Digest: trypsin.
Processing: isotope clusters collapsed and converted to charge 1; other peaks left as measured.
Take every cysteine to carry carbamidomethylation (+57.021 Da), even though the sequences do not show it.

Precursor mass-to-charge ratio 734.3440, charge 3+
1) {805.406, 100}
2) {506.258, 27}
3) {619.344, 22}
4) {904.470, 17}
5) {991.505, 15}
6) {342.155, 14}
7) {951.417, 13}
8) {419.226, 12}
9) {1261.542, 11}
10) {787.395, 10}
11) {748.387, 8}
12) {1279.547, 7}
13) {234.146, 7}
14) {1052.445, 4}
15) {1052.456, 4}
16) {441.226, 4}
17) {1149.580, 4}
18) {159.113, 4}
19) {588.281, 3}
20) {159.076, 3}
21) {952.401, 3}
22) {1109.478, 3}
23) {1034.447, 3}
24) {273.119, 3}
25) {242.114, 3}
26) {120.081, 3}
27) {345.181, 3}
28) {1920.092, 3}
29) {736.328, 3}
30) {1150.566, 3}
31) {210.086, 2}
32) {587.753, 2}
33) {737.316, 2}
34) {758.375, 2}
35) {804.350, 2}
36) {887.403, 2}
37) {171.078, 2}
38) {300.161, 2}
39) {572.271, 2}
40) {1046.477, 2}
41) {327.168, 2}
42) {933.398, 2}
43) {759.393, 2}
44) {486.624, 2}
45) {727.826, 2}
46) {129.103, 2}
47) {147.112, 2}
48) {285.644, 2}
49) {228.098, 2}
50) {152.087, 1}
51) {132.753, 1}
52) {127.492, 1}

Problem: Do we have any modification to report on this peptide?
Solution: Yes, modified as follows: oxidation on M6.

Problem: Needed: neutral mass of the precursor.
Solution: The m/z less the proton mass (1.00728), all multiplied by 3, is 2200.010 Da.

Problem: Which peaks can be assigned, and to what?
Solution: [(805.406, "y8"), (506.258, "y5"), (619.344, "y6"), (904.470, "y9"), (991.505, "y10"), (342.155, "b3"), (951.417, "b8"), (419.226, "y4"), (787.395, "y8-H2O"), (748.387, "y7"), (1279.547, "b12-H2O"), (234.146, "y2"), (1052.456, "b9"), (441.226, "b4"), (1149.580, "y12"), (159.076, "int TG"), (1109.478, "b10"), (1034.447, "b9-H2O"), (273.119, "int SGQ"), (120.081, "Imm-F"), (345.181, "y3-NH3"), (804.350, "b7-H2O"), (887.403, "b8-CH4SO"), (933.398, "b8-H2O"), (129.103, "y1-H2O"), (147.112, "y1"), (285.644, "b5-H2O++")]

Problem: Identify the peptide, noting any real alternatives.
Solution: FGHVFM(ox)SETGTSVGEISGQSK (99%)

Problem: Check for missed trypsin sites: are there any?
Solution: The peptide contains none.

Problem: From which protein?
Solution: Actin-interacting protein 1 (LOC118277804, A0A9R0EYT5, Spodoptera frugiperda), residues 127 to 147 (other genes whose proteins hold it: 3).

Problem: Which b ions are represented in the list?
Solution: b3, b4, b8, b9 and b10.

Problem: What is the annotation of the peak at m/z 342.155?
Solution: The annotation at m/z 342.155 is b3, which stands for the first 3 residues (FGH), charge 1+.